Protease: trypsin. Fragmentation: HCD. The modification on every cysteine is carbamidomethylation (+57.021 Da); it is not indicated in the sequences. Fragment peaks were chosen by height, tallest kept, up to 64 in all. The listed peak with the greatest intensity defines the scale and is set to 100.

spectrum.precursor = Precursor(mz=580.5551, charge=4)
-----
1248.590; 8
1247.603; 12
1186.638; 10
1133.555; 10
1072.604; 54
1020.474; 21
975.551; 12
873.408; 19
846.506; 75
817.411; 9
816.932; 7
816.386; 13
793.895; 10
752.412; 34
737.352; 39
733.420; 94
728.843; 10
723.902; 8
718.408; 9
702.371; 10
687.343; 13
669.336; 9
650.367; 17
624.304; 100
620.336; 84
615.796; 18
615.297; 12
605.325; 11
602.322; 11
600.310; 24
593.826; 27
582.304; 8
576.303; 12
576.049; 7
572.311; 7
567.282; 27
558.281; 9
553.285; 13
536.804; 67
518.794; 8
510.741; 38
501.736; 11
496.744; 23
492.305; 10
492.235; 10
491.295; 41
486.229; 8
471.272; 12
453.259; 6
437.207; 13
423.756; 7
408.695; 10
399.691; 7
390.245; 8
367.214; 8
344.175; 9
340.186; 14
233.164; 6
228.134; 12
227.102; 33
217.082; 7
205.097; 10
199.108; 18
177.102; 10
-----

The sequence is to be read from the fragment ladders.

Neutral precursor mass: 2318.191 Da, from m/z 580.5551 at charge 4+.

The y-ion series, read from the C-terminus, with a start of 19.018 (water plus a proton):
y ion 390.245: +371.227 = a gap (residues unknown)
y ion 491.295: +101.050 = T
y ion 620.336: +129.041 = E
y ion 733.420: +113.084 = L/I
y ion 846.506: +113.086 = L/I
y ion 975.551: +129.045 = E
y ion 1072.604: +97.053 = P
y ion 1186.638: +114.034 = N
MH+ exceeds the last y ion by 1132.56, corresponding to a gap (residues unknown)

From a start of one proton (1.007), the b ions read from the N-terminal end:
b ion 471.272: +470.265 = a gap (residues unknown)
b ion 600.310: +129.038 = E
b ion 687.343: +87.033 = S
b ion 816.386: +129.043 = E
b ion 873.408: +57.022 = G
b ion 1020.474: +147.066 = F
b ion 1133.555: +113.081 = L/I
b ion 1247.603: +114.048 = N

Partial sequence: [470.265 Da]ESEGFLNPELLET[371.227 Da]. L is written for L/I.

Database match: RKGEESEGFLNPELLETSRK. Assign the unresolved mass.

470.265: RKGE, 470.260 by calculation
371.227: SRK, 371.228 by calculation
Whole peptide: calculated 2318.187 Da, measured 2318.191.

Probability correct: 99%
Assignments:
m/z 177.102: int(GF-CO)
m/z 199.108: int(PE-CO)
m/z 205.097: int(GF)
m/z 217.082: int(ES)
m/z 227.102: int(PE)
m/z 228.134: int(LN)
m/z 340.186: int(PEL)
m/z 344.175: b6 2+
m/z 367.214: y6 2+
m/z 390.245: y3
m/z 399.691: b7-H2O 2+
m/z 408.695: b7 2+
m/z 423.756: y7 2+
m/z 437.207: b8 2+
m/z 453.259: b4-H2O
m/z 471.272: b4
m/z 491.295: y4
m/z 501.736: b9-H2O 2+
m/z 510.741: b9 2+
m/z 536.804: y9 2+
m/z 558.281: b10-H2O 2+
m/z 567.282: b10 2+
m/z 572.311: a5
m/z 576.049: prec-H2O 4+
m/z 576.303: prec-NH3 4+
m/z 582.304: b5-H2O
m/z 593.826: y10 2+
m/z 600.310: b5
m/z 602.322: y5-H2O
m/z 615.297: b11-H2O 2+
m/z 615.796: b11-NH3 2+
m/z 620.336: y5
m/z 624.304: b11 2+
m/z 650.367: y11 2+
m/z 669.336: b6-H2O
m/z 687.343: b6
m/z 723.902: y12 2+
m/z 728.843: b13-NH3 2+
m/z 733.420: y6
m/z 737.352: b13 2+
m/z 752.412: y13 2+
m/z 793.895: b14 2+
m/z 816.386: b7
m/z 816.932: y14 2+
m/z 846.506: y7
m/z 873.408: b8
m/z 975.551: y8
m/z 1020.474: b9
m/z 1072.604: y9
m/z 1133.555: b10
m/z 1186.638: y10
m/z 1247.603: b11